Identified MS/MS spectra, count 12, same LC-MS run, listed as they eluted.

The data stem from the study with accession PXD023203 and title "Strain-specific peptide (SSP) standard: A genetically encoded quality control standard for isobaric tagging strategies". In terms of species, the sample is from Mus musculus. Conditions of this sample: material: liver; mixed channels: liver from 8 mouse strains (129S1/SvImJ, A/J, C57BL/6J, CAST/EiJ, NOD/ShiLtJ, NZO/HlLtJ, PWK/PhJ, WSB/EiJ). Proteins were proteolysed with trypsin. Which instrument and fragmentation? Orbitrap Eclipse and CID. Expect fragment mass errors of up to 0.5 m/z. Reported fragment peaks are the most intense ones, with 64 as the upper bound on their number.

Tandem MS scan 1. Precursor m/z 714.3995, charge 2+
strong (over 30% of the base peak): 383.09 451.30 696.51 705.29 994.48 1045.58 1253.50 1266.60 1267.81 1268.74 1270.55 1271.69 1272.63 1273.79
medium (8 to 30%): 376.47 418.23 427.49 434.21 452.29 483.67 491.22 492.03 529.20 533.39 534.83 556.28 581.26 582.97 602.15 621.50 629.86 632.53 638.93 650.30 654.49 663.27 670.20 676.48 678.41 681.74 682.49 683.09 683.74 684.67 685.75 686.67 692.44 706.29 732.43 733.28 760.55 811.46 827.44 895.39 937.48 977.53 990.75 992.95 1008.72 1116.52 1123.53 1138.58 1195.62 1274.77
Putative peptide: (+304.21)-EVVQGIDAHR (99%)
Fragment ions: y3 at 383.09 | b1 at 434.21 | b2 at 533.39 | b3 at 632.53 | y6-H2O at 650.30 | p-H2O++ at 705.29 | a4 at 732.43 | b4 at 760.55 | y8 at 895.39 | y9 at 994.48 | b7 at 1045.58 | b8 at 1116.52 | b9 at 1253.50

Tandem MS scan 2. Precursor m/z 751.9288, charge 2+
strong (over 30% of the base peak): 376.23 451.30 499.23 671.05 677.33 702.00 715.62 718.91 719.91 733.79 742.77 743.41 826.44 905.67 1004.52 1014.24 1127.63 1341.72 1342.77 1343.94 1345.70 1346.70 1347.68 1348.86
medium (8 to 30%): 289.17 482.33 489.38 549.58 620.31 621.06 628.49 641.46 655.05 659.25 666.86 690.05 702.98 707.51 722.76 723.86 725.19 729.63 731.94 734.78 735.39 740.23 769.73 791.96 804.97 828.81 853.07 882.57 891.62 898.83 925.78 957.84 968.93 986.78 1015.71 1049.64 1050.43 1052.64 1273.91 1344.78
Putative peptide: (+304.21)-ALSTPTEPVQR (99%)
Fragment ions: b1 at 376.23 | y4-NH3 at 482.33 | b2 at 489.38 | y4 at 499.23 | b4 at 677.33 | p-H2O++ at 742.77 | y7 at 826.44 | b7 at 1004.52 | y10 at 1127.63

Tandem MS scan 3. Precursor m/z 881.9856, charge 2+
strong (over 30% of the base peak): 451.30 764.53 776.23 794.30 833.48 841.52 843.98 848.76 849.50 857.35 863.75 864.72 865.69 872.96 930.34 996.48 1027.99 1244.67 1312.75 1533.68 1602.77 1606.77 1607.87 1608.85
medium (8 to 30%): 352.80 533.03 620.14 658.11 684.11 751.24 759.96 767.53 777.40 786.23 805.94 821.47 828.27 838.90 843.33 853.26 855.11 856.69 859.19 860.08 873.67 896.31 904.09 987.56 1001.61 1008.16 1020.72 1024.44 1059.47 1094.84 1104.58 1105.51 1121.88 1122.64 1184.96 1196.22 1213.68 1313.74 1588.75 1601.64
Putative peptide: (+304.21)-NNSFYGPEVK(+304.21) (99%)
Fragment ions: y1 at 451.30 | b2 at 533.03 | b3 at 620.14 | b4 at 767.53 | y4 at 776.23 | y4 isotope at 777.40 | y5 at 833.48 | p-H2O++ at 872.96 | b5 at 930.34 | b6 at 987.56 | y6 at 996.48 | b8 or y8-NH3 at 1213.68 | b9 at 1312.75 | b9 isotope at 1313.74

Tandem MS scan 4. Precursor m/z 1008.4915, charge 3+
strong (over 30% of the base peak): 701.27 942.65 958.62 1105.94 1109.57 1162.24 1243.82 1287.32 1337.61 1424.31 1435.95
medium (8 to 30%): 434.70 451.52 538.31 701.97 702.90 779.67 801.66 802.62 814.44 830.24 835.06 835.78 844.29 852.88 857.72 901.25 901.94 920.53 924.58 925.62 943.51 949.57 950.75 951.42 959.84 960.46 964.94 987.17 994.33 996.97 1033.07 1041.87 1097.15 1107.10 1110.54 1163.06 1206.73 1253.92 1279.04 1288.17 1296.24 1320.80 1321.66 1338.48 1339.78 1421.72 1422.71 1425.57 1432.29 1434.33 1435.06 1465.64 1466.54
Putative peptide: (+304.21)-EQEMGDDLDQHTNTYQIYSK(+304.21) (99%)
Fragment ions: y1 at 451.52 | y2 at 538.31 | y3 at 701.27 | y4 at 814.44 | y11++ at 844.29 | y12++ at 901.94 | y5-H2O at 924.58 | y5 at 942.65 | y5 isotope at 943.51 | b6 at 994.33 | b15++ at 1041.87 | b16++ or y6 at 1105.94 | b7 at 1109.57 | b7 isotope at 1110.54 | b17++ at 1162.24 | y7 at 1206.73 | b18++ at 1243.82 | b19++ at 1287.32 | y8 at 1320.80 | b9 at 1337.61 | b9 isotope at 1338.48 | y9 at 1421.72 | y9 isotope at 1422.71 | b10 at 1465.64

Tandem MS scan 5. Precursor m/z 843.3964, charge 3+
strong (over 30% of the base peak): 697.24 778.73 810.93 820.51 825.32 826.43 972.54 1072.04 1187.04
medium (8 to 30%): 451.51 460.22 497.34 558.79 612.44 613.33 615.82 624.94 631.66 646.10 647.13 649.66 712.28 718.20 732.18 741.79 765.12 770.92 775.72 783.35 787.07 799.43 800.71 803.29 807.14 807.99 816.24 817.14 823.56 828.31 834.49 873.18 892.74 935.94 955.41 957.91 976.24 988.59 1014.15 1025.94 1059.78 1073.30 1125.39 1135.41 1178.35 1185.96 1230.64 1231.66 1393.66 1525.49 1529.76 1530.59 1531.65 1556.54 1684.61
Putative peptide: (+304.21)-TYGC(+57.02)SPEMYYQPTSVGEVR (90%)
Fragment ions: y4 at 460.22 | y6 at 646.10 | y11++ at 649.66 | b9++ at 697.24 | b10++ at 778.73 | y14++ at 828.31 | b5 at 873.18 | y9 at 972.54 | b15-H2O++ at 1025.94 | y10 at 1135.41 | b8 at 1230.64 | b9 at 1393.66 | b10 at 1556.54 | b11 at 1684.61

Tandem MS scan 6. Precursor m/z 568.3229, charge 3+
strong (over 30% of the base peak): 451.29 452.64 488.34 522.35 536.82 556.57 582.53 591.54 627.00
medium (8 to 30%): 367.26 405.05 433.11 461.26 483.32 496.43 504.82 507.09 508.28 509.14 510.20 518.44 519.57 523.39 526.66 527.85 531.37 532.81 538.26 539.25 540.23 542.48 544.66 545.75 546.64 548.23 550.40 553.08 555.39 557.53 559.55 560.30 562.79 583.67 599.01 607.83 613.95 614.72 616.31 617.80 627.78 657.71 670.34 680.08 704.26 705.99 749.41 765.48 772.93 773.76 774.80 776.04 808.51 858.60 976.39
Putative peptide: (+304.21)-IMSIDTSEAK(+304.21) (90%)
Fragment ions: y1 at 451.29 | b6++ at 483.32 | y2 at 522.35 | y2 isotope at 523.39 | b2-H2O at 531.37 | b8-H2O++ at 582.53 | b8++ at 591.54 | b9++ at 627.00 | b4 at 749.41

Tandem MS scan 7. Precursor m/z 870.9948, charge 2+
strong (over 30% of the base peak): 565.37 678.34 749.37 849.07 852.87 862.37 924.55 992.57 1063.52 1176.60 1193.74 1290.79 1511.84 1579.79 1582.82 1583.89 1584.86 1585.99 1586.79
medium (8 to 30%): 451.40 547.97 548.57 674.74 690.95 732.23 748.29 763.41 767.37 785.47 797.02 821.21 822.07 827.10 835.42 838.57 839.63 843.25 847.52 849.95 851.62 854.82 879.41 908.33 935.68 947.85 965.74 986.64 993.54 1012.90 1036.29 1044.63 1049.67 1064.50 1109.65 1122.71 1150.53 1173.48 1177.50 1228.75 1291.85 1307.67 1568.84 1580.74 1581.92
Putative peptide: (+304.21)-NEAEMLAINK(+304.21) (99%)
Fragment ions: y1 at 451.40 | y2 at 565.37 | y3 at 678.34 | b4 at 748.29 | y4 at 749.37 | b5 at 879.41 | b6 at 992.57 | b7 at 1063.52 | b7 isotope at 1064.50 | y7 at 1122.71 | b8 at 1176.60 | b8 isotope at 1177.50 | y8 at 1193.74 | b9 at 1290.79 | b9 isotope at 1291.85

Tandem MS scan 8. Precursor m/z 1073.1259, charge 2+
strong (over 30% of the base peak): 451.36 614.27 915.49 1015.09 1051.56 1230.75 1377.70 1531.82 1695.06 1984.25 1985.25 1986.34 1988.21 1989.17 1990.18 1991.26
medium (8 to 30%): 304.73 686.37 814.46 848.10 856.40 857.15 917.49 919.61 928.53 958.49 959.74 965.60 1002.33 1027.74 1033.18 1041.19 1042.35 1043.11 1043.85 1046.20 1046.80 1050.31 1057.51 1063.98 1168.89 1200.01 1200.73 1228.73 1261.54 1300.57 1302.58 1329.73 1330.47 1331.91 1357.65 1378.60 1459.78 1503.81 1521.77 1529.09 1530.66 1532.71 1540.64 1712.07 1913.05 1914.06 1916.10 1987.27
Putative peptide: (+304.21)-ELIREEGVTSLYK(+304.21) (99%)
Fragment ions: y1 at 451.36 | y2 at 614.27 | y4 at 814.46 | y12++ at 856.40 | y5 at 915.49 | a5 at 917.49 | b5-NH3 at 928.53 | b6-NH3 at 1057.51 | p-H2O++ at 1063.98 | y8 at 1200.73 | b8 at 1230.75 | y9 at 1329.73 | b9 at 1331.91 | b11 at 1531.82 | b11 isotope at 1532.71 | b12 at 1695.06 | y12 at 1712.07

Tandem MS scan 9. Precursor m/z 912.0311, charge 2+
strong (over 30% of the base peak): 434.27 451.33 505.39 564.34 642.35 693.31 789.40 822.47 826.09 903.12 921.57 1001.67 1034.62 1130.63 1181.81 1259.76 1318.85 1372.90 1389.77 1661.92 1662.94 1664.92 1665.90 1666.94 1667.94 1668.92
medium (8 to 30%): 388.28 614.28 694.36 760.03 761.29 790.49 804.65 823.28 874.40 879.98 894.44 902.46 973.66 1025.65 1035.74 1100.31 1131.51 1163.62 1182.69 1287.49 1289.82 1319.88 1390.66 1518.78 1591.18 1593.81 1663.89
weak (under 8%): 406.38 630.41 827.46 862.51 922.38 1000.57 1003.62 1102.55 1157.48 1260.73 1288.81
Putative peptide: (+304.21)-EAHFLVEELK(+304.21) (99%)
Fragment ions: a1 at 406.38 | b1 at 434.27 | y1 at 451.33 | b2 at 505.39 | y2 at 564.34 | a3 at 614.28 | b8++ at 630.41 | b3 at 642.35 | y3 at 693.31 | y3 isotope at 694.36 | b4 at 789.40 | b4 isotope at 790.49 | y4 at 822.47 | y4 isotope at 823.28 | b5 at 902.46 | p-H2O++ at 903.12 | y5 at 921.57 | y5 isotope at 922.38 | b6 at 1001.67 | y6 at 1034.62 | y6 isotope at 1035.74 | a7 at 1102.55 | b7 at 1130.63 | b7 isotope at 1131.51 | y7-H2O at 1163.62 | y7 at 1181.81 | y7 isotope at 1182.69 | b8 at 1259.76 | b8 isotope at 1260.73 | y8 at 1318.85 | y8 isotope at 1319.88 | b9 at 1372.90 | y9 at 1389.77 | y9 isotope at 1390.66

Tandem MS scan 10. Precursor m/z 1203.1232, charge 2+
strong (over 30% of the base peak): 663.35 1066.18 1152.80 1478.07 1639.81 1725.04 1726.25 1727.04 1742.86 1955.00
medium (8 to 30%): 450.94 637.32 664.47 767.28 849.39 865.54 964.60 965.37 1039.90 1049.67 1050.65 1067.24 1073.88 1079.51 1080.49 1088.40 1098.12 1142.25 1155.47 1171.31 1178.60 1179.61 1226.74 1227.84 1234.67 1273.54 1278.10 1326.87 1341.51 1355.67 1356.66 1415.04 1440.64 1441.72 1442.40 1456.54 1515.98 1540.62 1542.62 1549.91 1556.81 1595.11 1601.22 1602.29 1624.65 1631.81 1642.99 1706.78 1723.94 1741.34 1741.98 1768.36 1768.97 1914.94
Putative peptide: (+304.21)-FVSSPEEVM(+15.99)DVIDEGK(+304.21) (90%); or (+304.21)-SVGDGETVEFDVVEGEK(+304.21) with an M+1 precursor (5%)
The evidence is split between these peptides.
Fragment ions, taking the likeliest candidate: y3 at 637.32 | y9++ at 663.35 | y5 at 865.54 | y6 at 964.60 | y7 at 1079.51 | b8 at 1179.61 | y8 at 1226.74 | y8 isotope at 1227.84 | b9 at 1326.87 | b10 at 1441.72 | b11 at 1540.62 | b13 at 1768.97 | b15 at 1955.00

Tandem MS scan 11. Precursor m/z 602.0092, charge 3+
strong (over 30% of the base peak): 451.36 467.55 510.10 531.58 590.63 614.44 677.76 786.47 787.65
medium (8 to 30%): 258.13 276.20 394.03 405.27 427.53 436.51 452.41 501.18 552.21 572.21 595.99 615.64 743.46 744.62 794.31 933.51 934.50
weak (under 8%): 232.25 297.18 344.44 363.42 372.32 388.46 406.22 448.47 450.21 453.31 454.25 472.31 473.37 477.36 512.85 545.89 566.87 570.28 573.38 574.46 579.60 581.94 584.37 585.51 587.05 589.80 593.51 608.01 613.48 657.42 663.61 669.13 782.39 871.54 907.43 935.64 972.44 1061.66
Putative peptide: (+304.21)-GDIPVFQEYK(+304.21) (99%)
Fragment ions: y3++ at 372.32 | b5++ at 394.03 | y4++ at 436.51 | y1 at 451.36 | y1 isotope at 452.41 | b6++ at 467.55 | b2 at 477.36 | y5++ at 510.10 | b7++ at 531.58 | y7++ at 608.01 | y2 at 614.44 | y2 isotope at 615.64 | b9++ at 677.76 | y3 at 743.46 | y3 isotope at 744.62 | b5 at 786.47 | b5 isotope at 787.65 | y4 at 871.54 | b6 at 933.51 | b6 isotope at 934.50 | b7 at 1061.66

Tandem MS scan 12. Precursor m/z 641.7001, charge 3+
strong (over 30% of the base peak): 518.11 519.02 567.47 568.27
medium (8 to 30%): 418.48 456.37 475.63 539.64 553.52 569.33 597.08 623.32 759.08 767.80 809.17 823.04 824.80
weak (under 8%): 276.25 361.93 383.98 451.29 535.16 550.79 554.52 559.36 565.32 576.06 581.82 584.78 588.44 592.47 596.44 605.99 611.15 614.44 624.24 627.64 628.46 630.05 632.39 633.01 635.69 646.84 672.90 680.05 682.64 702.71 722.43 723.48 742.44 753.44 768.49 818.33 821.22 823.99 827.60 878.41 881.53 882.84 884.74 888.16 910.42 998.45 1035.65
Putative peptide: (+304.21)-SFIAILDNLLTENR (90%)
Fragment ions: y3 at 418.48 | b6++ at 475.63 | y4 at 519.02 | b2 at 539.64 | y5-H2O at 614.44 | y5 at 632.39 | b12-H2O++ at 809.17